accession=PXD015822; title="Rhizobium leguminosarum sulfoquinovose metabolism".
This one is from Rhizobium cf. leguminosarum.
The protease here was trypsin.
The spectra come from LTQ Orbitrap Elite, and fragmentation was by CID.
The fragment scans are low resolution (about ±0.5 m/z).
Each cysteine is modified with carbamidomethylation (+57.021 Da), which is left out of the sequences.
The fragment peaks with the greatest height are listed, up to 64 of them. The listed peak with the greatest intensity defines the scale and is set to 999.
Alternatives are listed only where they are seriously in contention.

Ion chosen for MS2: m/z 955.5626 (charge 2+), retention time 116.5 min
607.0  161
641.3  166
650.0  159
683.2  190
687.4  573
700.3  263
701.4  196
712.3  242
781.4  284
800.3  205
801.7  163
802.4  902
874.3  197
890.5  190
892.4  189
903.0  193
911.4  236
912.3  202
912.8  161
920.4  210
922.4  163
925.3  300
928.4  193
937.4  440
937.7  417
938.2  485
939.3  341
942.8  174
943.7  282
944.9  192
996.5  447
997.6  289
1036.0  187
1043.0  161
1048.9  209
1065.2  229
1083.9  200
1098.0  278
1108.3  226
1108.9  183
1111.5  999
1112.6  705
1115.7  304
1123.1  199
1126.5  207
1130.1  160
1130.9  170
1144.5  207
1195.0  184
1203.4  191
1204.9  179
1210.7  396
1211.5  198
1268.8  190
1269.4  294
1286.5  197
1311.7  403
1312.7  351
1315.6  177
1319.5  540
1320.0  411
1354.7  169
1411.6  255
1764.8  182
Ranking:
- DVTIAVTVDPSILGGLIVK - probable, 90%
Elemental formula: C87H152N20O27
Calculated mass: 1909.1136 Da
Precursor mass error: -1.5 ppm
Intensity explained: 23%
Bond coverage: 4 of 18
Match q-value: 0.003
Precursor neutral mass: 1909.111 Da
Order not fixed by the main ion series: D1-V6, P10-K19
Fragment assignments:
b7: 700.3
b8-H2O: 781.4
y10: 996.5
y10 iso1: 997.6
y11: 1111.5
y11 iso1: 1112.6
y12: 1210.7
y13: 1311.7
y13 iso1: 1312.7